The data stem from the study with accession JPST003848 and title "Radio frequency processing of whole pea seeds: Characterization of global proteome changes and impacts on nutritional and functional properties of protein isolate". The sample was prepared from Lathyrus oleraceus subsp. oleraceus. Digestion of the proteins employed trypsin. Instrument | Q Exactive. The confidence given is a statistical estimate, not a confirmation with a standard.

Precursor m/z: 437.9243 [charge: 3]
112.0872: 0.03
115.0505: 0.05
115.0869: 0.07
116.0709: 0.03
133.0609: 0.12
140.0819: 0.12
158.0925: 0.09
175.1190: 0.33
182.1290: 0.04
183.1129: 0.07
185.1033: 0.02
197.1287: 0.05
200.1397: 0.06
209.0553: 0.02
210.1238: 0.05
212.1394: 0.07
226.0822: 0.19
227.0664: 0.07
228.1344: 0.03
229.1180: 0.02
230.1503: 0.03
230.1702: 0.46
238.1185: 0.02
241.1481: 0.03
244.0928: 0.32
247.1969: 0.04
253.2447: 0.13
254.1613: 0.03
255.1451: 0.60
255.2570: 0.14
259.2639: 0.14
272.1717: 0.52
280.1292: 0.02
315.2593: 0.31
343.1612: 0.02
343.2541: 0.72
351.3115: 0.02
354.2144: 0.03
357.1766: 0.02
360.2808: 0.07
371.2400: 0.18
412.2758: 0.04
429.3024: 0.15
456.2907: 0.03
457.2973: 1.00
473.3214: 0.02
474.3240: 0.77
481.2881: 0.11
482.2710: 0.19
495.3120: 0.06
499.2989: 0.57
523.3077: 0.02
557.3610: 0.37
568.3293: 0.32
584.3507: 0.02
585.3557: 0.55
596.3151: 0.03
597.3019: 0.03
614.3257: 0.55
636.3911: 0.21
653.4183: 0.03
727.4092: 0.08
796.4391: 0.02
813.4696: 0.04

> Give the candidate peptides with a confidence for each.
* [TMT6plex]-LNQLDQVPR: 0.99

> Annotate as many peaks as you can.
  175.1190 y1
  272.1717 y2
  371.2400 y3
  499.2989 y4
  614.3257 y5
  727.4092 y6
  343.2541 b1
  457.2973 b2
  585.3557 b3
  813.4696 b5
  158.0925 y1-NH3
  254.1613 y2-H2O
  255.1451 y2-NH3
  354.2144 y3-NH3
  481.2881 y4-H2O
  482.2710 y4-NH3
  596.3151 y5-H2O
  597.3019 y5-NH3
  568.3293 b3-NH3
  796.4391 b5-NH3
  315.2593 a1
  429.3024 a2
  557.3610 a3
  197.1287 int. VP
  200.1397 int. QV-CO
  228.1344 int. QV
  229.1180 int. LD
  244.0928 int. DQ
  343.1612 int. DQV
  357.1766 int. QLD
  112.0872 imm. R-NH3
  230.1702 cleaved tag

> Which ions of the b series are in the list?
b1, b2, b3 and b5.

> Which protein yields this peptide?
Cupin type-1 domain-containing protein (KIW84_032049, A0A9D4XTC5, Pisum sativum), residues 177 to 185.

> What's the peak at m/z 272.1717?
m/z 272.1717 is assigned as y2, that is, the last 2 residues (PR), charge 1+.